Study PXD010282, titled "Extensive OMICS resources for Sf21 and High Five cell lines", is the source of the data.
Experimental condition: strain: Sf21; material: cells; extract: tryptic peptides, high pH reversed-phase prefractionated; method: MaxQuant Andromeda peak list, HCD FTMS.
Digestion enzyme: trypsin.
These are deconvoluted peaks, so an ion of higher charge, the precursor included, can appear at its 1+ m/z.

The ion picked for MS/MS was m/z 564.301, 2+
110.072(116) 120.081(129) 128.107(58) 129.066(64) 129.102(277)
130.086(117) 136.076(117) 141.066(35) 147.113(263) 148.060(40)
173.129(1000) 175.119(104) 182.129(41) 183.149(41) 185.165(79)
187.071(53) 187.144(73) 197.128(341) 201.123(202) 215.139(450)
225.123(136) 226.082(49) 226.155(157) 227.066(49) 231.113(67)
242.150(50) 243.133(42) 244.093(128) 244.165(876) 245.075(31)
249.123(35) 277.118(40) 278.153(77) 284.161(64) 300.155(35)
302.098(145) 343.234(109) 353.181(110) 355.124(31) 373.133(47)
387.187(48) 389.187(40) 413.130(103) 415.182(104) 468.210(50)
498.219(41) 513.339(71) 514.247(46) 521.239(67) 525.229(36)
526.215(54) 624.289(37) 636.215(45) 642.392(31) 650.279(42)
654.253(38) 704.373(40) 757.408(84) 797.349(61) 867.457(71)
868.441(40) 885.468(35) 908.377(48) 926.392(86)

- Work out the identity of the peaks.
  129.102 -> y1-H2O, 130.086 -> y1-NH3, 147.113 -> y1, 215.139 -> a2, 225.123 -> b2-H2O, 226.155 -> y2-H2O, 243.133 -> b2, 244.165 -> y2, 300.155 -> EGL internal, 302.098 -> DEG internal, 343.234 -> y3, 353.181 -> b3-H2O, 355.124 -> QDE-H2O internal, 373.133 -> QDE internal, 415.182 -> DEGL internal, 468.210 -> b4-H2O, 513.339 -> y5, 757.408 -> y7, 867.457 -> y8-H2O, 868.441 -> y8-NH3, 885.468 -> y8

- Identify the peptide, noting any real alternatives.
  - ELQDEGLVPK (prob. 0.99)

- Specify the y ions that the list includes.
  y1, y2, y3, y5, y7 and y8.